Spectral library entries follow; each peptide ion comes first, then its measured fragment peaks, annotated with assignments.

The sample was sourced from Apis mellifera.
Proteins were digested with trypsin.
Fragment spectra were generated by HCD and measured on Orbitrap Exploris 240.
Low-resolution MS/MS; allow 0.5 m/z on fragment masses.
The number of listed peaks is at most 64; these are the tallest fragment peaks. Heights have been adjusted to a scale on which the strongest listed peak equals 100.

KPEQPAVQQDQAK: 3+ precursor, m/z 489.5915
129.19/15 <y1-H2O>
130.17/6
147.18/9 <y1>
169.16/4
200.19/4 <y2-H2O>
218.24/10 <y2>
226.26/11 <b2>
227.18/8
228.18/7
240.22/9
242.33/4
244.18/11
268.22/4
290.75/7 <b5++>
297.28/4
326.29/4 <b6++>
328.30/7 <y3-H2O>
329.29/14 <y3-NH3>
337.33/11 <b3-H2O>
338.24/5
346.31/10 <y3>
350.35/5
354.24/5
355.23/25 <b3>
356.23/6 <b3 iso1>
372.20/15
373.11/4
394.34/6
421.30/7
426.32/6
443.25/4
448.28/4
461.33/16 <y4>
462.30/5 <y4 iso1>
465.30/7 <b4-H2O>
466.33/29 <b4-NH3>
467.28/8 <b4-NH3 iso1>
482.33/4
483.36/100 <b4>
484.33/25 <b4 iso1>
485.28/4
509.33/4
523.35/6
554.31/5
571.33/8 <y5-H2O>
572.34/17 <y5-NH3>
573.36/5 <y5-NH3 iso1>
589.39/18 <y5>
590.38/6 <y5 iso1>
623.42/5
634.41/6 <b6-NH3>
651.43/39 <b6>
652.41/16 <b6 iso1>
683.37/4
699.45/9 <y6-H2O>
700.42/28 <y6-NH3>
701.38/12 <y6-NH3 iso1>
717.49/15 <y6>
718.43/8 <y6 iso1>
750.46/12 <b7>
751.47/6 <b7 iso1>
781.45/4
816.54/14 <y7>
817.49/7 <y7 iso1>
Probability: 99%

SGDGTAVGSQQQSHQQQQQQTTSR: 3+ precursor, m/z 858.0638
145.13/39 <b2>
175.13/33 <y1>
212.13/66
260.14/23 <b3>
273.27/21
313.21/25
317.20/48 <b4>
327.16/21
354.33/38
363.31/22 <y3>
382.26/40
401.38/23
418.08/27 <b5>
464.41/28 <y4>
471.17/100
489.16/49 <b6>
493.53/23
501.75/24
558.68/24 <b12++>
573.75/22
575.64/30
588.65/30
592.38/30 <y5>
611.70/34
612.78/21
630.82/30
675.49/26
685.52/39 <y11++>
687.69/31
688.81/41
703.59/22
707.35/28
708.61/27
720.47/63 <y6>
723.68/22
735.55/25
740.08/22
742.28/29
763.73/28
764.67/47
769.63/23
773.60/26
848.08/29 <y14-H2O++>
848.48/36 <y7>
864.53/29
964.48/23 <y16++>
976.61/30 <y8>
983.44/24
984.62/27
985.08/46
993.10/39 <y17++>
993.50/41
993.81/31
1034.02/28
1042.54/52 <y18++>
1043.04/38
1104.60/25 <y9>
1232.69/40 <y10>
1233.21/31
1233.71/22
1369.71/33 <y11>
1456.96/23
1457.94/21
1749.04/24
Probability: 99%

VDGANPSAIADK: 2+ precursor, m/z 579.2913
110.11/13
120.22/9
129.19/16 <y1-H2O>
130.19/10
136.17/22
143.22/7
147.18/11 <y1>
157.16/12
158.16/7
159.19/27
167.22/7
169.17/21
171.18/8
173.20/8
175.23/42
183.18/7
185.19/22
187.22/25 <a2>
193.21/9
200.18/13
202.21/7
215.16/19 <b2>
226.18/7
227.16/7
230.21/13
231.17/9
233.25/18
238.21/7
243.21/7
244.17/11 <a3 or y2-H2O>
245.18/10
251.18/17
254.18/8 <b3-H2O>
256.25/9
261.18/21
262.24/11
267.18/8
272.16/25 <b3>
297.25/11
299.29/15
301.20/11
319.22/9
324.22/10
332.19/9
333.22/18 <y3>
341.24/13
342.24/100 <y7-H2O++>
349.22/8
359.26/22
367.20/7
369.31/10
398.23/9
409.20/7
412.28/7
446.31/11 <y4>
517.31/8 <y5>
551.33/17
555.25/8
561.33/23
562.28/14
701.44/43 <y7>
702.48/12 <y7 iso1>
815.48/10 <y8>
943.59/10 <y10>
Probability: 99%

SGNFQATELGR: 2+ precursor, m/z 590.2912
120.19/40 <immonium F>
129.22/21
130.20/12
136.17/18
145.22/22 <b2>
147.18/16
157.18/12 <y1-H2O>
158.18/11
172.17/10
173.20/32
175.22/51 <y1>
185.15/16
187.17/10
199.28/11
201.16/26
215.20/14 <y2-NH3>
217.17/12
227.22/14
228.22/12
232.21/19 <y2>
234.18/13
244.16/11
245.19/19
254.18/11
259.14/43 <b3>
260.14/12
262.20/12
272.27/14
276.23/12
302.25/11
316.21/14
319.22/13
328.24/11 <y3-NH3>
329.21/17
345.29/31 <y3>
361.24/14
376.26/15
378.32/17 <a4>
389.21/17 <b4-NH3>
398.26/11
406.28/30 <b4>
416.25/12
433.26/11
474.36/17 <y4>
475.33/11
476.30/12
530.29/20
542.33/12
554.38/10
560.30/16
572.38/77
573.35/54
575.35/41 <y5>
576.38/10 <y5 iso1>
602.35/12
646.42/100 <y6>
647.31/20 <y6 iso1>
702.44/10
756.45/11 <y7-H2O>
757.43/21 <y7-NH3>
774.46/55 <y7>
775.44/22 <y7 iso1>
921.61/35 <y8>
922.63/14 <y8 iso1>
Probability: 99%

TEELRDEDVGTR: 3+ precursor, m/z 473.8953
129.21/17
130.14/8
136.16/100
137.14/9
140.20/12
147.24/16
158.17/9 <y1-NH3>
159.17/6
168.17/6
175.23/23 <y1>
181.22/65
182.25/7
183.26/10
185.23/19
187.22/27
201.29/6
202.20/4
203.21/29 <a2>
211.21/6
212.19/9
213.17/7
215.22/8
226.23/5
230.19/4
231.16/12 <b2>
258.20/11 <y2-H2O>
259.15/7
261.23/9
272.27/5
275.21/13
276.20/8
292.17/16
298.27/8
311.17/6
328.32/7
333.27/14 <y3>
340.34/5
341.30/8
345.17/5
358.31/44
359.23/10
427.29/5
428.27/5
432.35/30 <y4>
433.32/7 <y4 iso1>
445.33/30 <a4>
446.30/10
480.26/5
530.87/7 <y9++>
531.30/5
547.34/6 <y5>
558.39/6
586.36/5
595.36/13 <y10++>
595.95/11
629.38/5 <b5>
655.46/45
656.41/21
659.83/6 <y11++>
660.33/6
733.36/8
758.40/11
791.43/5 <y7>
887.50/5
Probability: 99%